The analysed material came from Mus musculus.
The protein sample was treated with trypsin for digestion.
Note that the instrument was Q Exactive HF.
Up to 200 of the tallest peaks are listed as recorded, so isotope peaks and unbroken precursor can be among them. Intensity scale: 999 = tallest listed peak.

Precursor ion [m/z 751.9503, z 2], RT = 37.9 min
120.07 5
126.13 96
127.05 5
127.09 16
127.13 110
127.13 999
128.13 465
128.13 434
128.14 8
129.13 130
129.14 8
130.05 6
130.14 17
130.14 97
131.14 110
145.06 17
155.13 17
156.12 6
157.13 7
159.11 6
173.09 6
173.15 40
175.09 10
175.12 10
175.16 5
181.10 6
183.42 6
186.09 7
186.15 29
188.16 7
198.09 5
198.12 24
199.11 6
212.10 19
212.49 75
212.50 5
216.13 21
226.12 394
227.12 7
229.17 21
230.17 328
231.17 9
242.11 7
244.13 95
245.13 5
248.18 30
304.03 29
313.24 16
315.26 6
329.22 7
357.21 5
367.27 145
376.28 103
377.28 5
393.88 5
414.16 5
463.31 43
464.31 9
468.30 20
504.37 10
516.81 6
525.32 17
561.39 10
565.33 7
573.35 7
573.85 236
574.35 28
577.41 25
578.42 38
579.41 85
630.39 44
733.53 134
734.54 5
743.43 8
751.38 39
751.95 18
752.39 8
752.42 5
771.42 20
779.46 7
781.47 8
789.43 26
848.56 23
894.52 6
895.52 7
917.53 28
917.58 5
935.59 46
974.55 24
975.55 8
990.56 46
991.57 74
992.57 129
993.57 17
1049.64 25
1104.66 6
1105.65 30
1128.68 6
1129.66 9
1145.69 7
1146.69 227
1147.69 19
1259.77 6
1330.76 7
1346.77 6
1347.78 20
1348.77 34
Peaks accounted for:
mz,ion
126.13,tag reporter
127.13,tag reporter
127.13,tag reporter
128.13,tag reporter
128.13,tag reporter
128.14,tag reporter
129.13,tag reporter
129.14,tag reporter
130.14,tag reporter
130.14,tag reporter
131.14,tag reporter
145.06,b2
212.10,internal-PN
216.13,a3
226.12,b3-H2O
227.12,b3-H2O iso1
230.17,whole tag
231.17,whole tag iso1
244.13,b3
245.13,b3 iso1
329.22,a4
357.21,b4
376.28,y1
377.28,y1 iso1
414.16,internal-PNSD
516.81,y5-NH3++
525.32,y5++
565.33,y6-NH3++
573.85,y6++
574.35,y6++ iso1
630.39,y7++
733.53,y2
734.54,y2 iso1
743.43,parent-NH3++
751.95,parent++
771.42,internal-PNSDK(tmt)
848.56,y3
917.58,y4-H2O
935.59,y4
1049.64,y5
1128.68,y6-H2O
1129.66,y6-NH3
1146.69,y6
1147.69,y6 iso1
1259.77,y7
Candidates:
  GSVLPNSDK(tmt)K(tmt) 99%
Explained intensity: 76%; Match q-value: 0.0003; Source protein: Sterol carrier protein 2 (Scp2, P32020); Species: Mus musculus; Neutral mass: 1501.886 Da